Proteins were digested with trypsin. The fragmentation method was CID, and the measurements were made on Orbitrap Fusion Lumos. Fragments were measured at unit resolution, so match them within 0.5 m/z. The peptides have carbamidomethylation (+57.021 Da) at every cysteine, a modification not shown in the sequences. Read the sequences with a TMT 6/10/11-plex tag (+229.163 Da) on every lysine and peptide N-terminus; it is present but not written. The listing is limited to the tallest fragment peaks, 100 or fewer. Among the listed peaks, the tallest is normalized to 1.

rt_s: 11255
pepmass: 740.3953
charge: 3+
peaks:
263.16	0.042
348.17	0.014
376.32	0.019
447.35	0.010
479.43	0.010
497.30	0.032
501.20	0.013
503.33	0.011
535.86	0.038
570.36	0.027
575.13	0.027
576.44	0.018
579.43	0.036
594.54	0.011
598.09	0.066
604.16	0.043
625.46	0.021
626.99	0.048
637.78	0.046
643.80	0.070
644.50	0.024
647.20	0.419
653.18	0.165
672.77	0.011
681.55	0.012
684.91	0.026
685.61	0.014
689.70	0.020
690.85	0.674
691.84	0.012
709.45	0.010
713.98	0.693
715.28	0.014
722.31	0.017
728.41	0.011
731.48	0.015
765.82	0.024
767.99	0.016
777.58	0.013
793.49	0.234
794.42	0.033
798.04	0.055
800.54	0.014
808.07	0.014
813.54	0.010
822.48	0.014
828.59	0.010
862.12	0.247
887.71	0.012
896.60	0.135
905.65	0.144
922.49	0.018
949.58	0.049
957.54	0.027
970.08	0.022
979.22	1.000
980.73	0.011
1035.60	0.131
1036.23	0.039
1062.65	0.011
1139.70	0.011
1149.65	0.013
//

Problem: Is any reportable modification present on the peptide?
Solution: The answer is no.

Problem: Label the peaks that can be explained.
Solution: 263.16 y2, 497.30 y4, 535.86 b8^2, 570.36 b9-H2O^2, 579.43 b9^2, 626.99 b10-H2O^2, 713.98 b11^2, 793.49 y7, 794.42 y7 iso1, 798.04 b13^2, 862.12 b14^2, 896.60 b15-H2O^2, 905.65 b15^2, 949.58 y8, 957.54 b7, 970.08 b16-H2O^2, 979.22 b16^2, 1035.60 b17^2, 1062.65 y9, 1149.65 y10

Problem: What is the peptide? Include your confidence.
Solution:
1. GQLNADEISLRPAQSFLM (99%)

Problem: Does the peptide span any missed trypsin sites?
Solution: The peptide contains none.

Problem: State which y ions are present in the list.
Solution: y2, y4, y7, y8, y9 and y10.